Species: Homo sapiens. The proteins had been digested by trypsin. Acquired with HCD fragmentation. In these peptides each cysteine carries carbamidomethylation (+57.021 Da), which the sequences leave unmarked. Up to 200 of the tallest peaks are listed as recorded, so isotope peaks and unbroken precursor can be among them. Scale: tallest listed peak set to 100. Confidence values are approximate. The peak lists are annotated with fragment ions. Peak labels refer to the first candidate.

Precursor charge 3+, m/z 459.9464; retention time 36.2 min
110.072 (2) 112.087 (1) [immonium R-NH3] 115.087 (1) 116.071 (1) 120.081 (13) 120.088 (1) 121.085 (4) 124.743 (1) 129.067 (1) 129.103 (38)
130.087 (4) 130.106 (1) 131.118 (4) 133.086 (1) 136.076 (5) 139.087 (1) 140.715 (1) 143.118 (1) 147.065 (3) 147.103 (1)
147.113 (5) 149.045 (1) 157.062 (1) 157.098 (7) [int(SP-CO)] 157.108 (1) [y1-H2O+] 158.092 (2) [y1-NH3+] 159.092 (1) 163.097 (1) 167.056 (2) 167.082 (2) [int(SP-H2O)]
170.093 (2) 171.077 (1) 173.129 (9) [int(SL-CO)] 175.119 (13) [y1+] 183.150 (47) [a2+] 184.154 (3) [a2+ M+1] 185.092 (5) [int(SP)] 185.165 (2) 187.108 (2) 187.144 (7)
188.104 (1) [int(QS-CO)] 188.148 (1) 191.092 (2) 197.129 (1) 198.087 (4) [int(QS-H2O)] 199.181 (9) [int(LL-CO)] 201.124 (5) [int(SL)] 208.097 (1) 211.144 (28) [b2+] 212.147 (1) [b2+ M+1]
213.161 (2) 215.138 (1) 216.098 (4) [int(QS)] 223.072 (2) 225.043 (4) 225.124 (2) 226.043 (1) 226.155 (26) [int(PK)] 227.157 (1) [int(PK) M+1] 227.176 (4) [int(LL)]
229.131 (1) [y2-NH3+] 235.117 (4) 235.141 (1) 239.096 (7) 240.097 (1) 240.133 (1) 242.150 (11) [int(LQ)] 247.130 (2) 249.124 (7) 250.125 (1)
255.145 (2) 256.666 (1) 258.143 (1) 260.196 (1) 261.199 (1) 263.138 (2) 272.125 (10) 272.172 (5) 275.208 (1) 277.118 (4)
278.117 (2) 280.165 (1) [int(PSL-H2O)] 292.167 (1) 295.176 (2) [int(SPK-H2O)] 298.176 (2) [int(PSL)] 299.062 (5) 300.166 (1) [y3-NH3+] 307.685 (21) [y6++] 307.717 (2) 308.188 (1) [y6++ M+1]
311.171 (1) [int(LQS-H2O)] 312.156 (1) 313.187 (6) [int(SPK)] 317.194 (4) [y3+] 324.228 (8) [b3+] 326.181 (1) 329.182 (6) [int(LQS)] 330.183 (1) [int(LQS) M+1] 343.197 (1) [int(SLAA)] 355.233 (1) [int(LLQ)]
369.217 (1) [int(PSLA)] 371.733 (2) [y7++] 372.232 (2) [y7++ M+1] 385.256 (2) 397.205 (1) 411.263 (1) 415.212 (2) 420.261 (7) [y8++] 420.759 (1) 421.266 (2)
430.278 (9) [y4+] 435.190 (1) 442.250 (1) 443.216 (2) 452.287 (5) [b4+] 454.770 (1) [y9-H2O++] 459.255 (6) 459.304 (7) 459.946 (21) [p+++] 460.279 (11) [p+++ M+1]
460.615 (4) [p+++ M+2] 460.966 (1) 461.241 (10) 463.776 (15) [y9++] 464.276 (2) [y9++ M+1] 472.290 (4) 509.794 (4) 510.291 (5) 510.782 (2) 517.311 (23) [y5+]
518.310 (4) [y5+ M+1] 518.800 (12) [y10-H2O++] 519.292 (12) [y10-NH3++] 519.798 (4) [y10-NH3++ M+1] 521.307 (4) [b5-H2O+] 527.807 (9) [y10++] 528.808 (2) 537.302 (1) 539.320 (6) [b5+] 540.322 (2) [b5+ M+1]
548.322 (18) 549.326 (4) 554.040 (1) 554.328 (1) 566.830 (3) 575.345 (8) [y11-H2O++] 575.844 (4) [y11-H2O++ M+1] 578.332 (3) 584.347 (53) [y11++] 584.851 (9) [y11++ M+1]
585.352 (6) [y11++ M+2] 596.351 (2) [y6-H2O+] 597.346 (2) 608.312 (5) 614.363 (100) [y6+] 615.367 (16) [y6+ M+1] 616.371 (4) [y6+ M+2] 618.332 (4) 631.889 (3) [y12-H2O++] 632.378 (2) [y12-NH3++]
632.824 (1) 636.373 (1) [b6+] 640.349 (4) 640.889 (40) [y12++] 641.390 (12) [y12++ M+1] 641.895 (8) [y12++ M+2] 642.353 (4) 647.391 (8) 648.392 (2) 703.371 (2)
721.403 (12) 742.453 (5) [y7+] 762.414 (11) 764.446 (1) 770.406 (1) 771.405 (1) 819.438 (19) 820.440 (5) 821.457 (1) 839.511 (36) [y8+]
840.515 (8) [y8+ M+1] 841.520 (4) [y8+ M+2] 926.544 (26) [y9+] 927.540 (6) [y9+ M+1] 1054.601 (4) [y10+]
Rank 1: PLLQSPKPSLAAR, very high, 99%
Chemical formula: C62H108N18O17 | Calculated mass: 1376.8140 Da | Mass error: +2.5 ppm | Matched intensity: 68% | Backbone bonds with an ion: 11 of 12 | From protein: F-actin-uncapping protein LRRC16A (CARMIL1, Q5VZK9) | Protein positions: 1257-1269 | Stretches of unproven order: none